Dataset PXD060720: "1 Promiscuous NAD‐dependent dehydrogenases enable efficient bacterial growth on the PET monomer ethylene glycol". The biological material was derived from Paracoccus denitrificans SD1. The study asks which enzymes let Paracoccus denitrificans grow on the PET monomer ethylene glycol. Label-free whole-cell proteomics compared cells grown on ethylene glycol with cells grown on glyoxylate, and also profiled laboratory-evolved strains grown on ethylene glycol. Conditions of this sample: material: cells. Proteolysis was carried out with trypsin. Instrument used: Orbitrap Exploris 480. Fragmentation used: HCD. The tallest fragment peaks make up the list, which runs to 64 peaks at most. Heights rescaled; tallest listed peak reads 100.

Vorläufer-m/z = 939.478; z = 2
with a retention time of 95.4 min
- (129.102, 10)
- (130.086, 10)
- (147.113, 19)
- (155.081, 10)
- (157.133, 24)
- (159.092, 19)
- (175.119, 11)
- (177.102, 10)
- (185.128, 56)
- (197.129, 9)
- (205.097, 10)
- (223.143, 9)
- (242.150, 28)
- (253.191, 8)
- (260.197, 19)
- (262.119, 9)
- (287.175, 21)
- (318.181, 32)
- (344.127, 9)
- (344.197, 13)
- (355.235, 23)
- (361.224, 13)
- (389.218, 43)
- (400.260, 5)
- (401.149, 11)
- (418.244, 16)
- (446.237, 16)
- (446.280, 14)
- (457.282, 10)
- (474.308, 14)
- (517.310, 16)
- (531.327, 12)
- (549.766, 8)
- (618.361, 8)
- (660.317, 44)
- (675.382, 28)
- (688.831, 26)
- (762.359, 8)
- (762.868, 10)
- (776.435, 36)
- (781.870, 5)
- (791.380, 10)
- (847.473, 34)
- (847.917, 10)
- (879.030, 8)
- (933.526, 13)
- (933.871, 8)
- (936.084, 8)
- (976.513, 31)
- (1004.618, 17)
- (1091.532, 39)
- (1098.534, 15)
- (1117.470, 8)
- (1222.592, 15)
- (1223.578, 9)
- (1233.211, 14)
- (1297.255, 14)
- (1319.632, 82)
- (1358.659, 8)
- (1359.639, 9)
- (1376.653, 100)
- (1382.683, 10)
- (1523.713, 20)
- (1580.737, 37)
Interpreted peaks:
- y1, 147.11
- y2, 260.20
- y3, 446.28
- y4, 517.31
- y5, 618.36
- y6, 675.38
- y7, 776.44
- y8, 847.47
- y9, 976.51
- y10, 1091.53
- y11, 1222.59
- y12, 1319.63
- y12++, 660.32
- y13, 1376.65
- y13++, 688.83
- y14, 1523.71
- y14++, 762.36
- y15, 1580.74
- b2, 185.13
- b4, 355.24
- y1-H2O, 129.10
- y1-NH3, 130.09
- y13-H2O, 1358.66
- y13-NH3, 1359.64
- y15-H2O++, 781.87
- a2, 157.13
- GP internal, 155.08
- GF-CO internal, 177.10
- GF internal, 205.10
- AIG internal, 242.15
- GFG internal, 262.12
- IGF internal, 318.18
- PMD internal, 344.13
- AIGF internal, 389.22
- GPMD internal, 401.15
- immonium W, 159.09
- y14++ isotope, 762.87
Best candidate: LAIGFGPMDEATGTAWLK (confident, 99%)
Chemical formula: C86H132N20O25S | Calculated mass: 1876.9393 Da | Explained intensity: 75% | Backbone bonds with an ion: 16 of 17 | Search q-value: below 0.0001 | Protein: Peptidoglycan-binding domain 1 protein (Pden_0537, A1AZF5) | Location: 131-148 | Protein's organism: Paracoccus denitrificans | Observed mass: 1876.941 Da | Stretches of unproven order: L1-A2